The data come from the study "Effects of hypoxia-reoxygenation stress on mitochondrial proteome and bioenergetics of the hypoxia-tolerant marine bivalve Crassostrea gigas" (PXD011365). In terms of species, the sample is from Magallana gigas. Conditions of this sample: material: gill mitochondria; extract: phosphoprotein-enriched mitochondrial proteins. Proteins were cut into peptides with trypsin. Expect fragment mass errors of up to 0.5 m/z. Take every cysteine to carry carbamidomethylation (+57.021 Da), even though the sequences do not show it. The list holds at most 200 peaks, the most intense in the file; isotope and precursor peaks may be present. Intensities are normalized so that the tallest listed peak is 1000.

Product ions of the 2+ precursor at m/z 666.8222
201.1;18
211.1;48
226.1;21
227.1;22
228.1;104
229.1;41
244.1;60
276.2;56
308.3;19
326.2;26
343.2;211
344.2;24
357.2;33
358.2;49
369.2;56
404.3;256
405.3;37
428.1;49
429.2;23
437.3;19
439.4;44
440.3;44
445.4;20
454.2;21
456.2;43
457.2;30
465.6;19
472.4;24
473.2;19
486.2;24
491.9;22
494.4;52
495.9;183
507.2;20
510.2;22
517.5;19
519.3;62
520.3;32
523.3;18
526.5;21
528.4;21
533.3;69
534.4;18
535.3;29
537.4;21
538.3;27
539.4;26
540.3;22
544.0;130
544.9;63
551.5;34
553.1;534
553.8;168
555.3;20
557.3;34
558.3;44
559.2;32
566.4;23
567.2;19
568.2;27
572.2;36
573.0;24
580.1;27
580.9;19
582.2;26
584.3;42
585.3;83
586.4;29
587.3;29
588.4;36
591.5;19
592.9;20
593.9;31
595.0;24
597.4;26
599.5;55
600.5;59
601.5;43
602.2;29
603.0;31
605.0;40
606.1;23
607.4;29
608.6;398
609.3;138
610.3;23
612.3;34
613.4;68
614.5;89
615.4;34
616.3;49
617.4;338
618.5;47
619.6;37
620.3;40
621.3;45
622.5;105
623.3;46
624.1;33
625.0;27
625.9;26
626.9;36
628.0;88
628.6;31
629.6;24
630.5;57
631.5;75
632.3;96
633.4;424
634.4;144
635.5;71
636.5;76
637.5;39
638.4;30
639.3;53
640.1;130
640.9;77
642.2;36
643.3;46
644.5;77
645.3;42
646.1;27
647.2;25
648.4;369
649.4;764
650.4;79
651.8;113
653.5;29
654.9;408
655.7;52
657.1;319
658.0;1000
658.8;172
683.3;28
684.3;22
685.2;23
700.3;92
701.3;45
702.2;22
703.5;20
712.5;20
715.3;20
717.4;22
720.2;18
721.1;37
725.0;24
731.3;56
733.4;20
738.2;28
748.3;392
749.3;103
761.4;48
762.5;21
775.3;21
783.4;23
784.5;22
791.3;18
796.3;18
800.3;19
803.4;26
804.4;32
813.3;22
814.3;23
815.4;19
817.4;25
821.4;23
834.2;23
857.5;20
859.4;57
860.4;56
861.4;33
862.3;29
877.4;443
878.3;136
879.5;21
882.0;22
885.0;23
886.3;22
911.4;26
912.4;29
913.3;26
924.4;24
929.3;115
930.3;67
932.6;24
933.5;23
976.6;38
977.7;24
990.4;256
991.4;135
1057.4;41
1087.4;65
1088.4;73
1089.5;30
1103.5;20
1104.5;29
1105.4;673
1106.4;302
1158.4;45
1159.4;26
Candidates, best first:
* VQDLEDNDKTR (99%)
Modifications: none; Explained intensity: 43%; Cleavages seen: 10 of 10; Measured neutral mass: 1331.630 Da; Order not shown by the fragments: none
Peak annotations: 276.2 y2, 404.3 y3, 519.3 y4, 633.4 y5, 748.3 y6, 877.4 y7, 990.4 y8, 495.9 y8^2+, 1105.4 y9, 553.1 y9^2+, 617.4 y10^2+, 228.1 b2, 343.2 b3, 456.2 b4, 585.3 b5, 700.3 b6, 814.3 b7, 929.3 b8, 1057.4 b9, 1158.4 b10, 211.1 b2-NH3, 326.2 b3-NH3, 658.0 precursor-H2O^2+, 405.3 y3 13C, 586.4 b5 13C, 634.4 y5 13C, 701.3 b6 13C, 749.3 y6 13C, 878.3 y7 13C, 930.3 b8 13C, 991.4 y8 13C, 1106.4 y9 13C, 1159.4 b10 13C